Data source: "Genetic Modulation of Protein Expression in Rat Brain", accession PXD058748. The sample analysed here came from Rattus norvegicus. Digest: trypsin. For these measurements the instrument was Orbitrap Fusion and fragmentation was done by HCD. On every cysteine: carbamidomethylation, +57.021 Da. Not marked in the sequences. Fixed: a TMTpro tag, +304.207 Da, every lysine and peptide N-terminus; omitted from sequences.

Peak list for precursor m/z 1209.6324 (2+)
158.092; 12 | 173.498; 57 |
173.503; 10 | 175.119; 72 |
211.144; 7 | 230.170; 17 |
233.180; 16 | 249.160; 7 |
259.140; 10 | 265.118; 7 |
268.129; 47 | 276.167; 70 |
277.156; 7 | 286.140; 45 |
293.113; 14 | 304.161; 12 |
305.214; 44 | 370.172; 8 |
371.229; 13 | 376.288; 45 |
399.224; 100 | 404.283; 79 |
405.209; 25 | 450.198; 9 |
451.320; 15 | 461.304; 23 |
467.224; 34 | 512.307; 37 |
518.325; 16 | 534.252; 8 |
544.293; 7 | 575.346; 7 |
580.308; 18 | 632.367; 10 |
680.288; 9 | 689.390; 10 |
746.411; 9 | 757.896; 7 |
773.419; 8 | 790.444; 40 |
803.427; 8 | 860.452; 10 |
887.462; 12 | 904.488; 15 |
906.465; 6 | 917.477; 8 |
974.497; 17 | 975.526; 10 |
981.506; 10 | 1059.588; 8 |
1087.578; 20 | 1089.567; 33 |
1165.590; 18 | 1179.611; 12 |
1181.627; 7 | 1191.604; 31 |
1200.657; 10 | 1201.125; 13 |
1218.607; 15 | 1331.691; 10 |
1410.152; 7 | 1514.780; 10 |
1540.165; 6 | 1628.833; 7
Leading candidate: VGGGGGGGGGGLLENANPLIYER 99%
Monoisotopic mass: 2417.2624 Da | Precursor error: -5.0 ppm | Share of listed intensity explained: 54% | Cleavages seen: 21 of 22 | Neutral mass: 2417.250 Da
Ion assignments: 158.092 (y1-NH3); 175.119 (y1); 211.144 (internal PL); 249.160 (internal IY-CO); 265.118 (internal YE-CO); 277.156 (internal IY); 293.113 (internal YE); 304.161 (y2); 305.214 (tag ion); 376.288 (a1); 404.283 (b1); 450.198 (y3-NH3); 461.304 (b2); 467.224 (y3); 518.325 (b3); 575.346 (b4); 580.308 (y4); 632.367 (b5); 689.390 (b6); 746.411 (b7); 773.419 (y6-NH3); 790.444 (y6); 803.427 (b8); 860.452 (b9); 887.462 (y7-NH3); 904.488 (y7); 917.477 (b10); 974.497 (b11); 975.526 (y8); 1059.588 (a12); 1087.578 (b12); 1089.567 (y9); 1200.657 (b13); 1201.125 (prec-NH3++); 1218.607 (y10); 1331.691 (y11); 1514.780 (b16); 1628.833 (b17)